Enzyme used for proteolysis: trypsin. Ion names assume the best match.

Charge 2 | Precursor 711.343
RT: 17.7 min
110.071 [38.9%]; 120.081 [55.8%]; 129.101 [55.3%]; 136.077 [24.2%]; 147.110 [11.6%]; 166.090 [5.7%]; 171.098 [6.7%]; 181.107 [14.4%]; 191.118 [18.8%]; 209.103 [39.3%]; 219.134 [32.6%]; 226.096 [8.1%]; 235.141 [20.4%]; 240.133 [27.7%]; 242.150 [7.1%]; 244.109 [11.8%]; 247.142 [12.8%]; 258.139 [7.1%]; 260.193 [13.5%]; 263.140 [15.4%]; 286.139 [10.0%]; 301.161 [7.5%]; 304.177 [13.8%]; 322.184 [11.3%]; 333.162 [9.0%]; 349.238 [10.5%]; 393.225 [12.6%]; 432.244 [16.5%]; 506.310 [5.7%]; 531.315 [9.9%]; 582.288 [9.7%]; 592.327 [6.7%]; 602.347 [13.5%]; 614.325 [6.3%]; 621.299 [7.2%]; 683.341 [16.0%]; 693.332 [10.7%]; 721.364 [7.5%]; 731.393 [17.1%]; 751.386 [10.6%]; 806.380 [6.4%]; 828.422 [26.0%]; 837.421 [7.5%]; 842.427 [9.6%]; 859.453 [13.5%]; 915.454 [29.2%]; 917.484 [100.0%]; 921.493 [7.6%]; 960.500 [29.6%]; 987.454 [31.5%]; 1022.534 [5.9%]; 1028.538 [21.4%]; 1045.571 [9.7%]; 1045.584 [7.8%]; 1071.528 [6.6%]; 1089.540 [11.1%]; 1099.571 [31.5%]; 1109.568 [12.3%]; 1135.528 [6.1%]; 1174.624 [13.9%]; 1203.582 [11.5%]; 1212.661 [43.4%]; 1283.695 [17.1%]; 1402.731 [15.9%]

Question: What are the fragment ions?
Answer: y1 147.110 | y2 260.193 | y4 432.244 | y5 531.315 | y6 602.347 | y7 731.393 | y8 859.453 | y9 960.500 | y10 1089.540 | y11 1203.582 | b3 333.162 | y1-H2O 129.101 | y8-NH3 842.427 | y10-H2O 1071.528 | a2 191.118 | GDL internal 286.139 | F immonium 120.081

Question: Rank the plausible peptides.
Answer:
#1 FANETQEAVGDLK, 90%

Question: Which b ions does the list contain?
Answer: b3.

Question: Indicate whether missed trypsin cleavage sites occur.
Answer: Missed sites: 0.

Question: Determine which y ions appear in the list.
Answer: y1, y2, y4, y5, y6, y7, y8, y9, y10 and y11.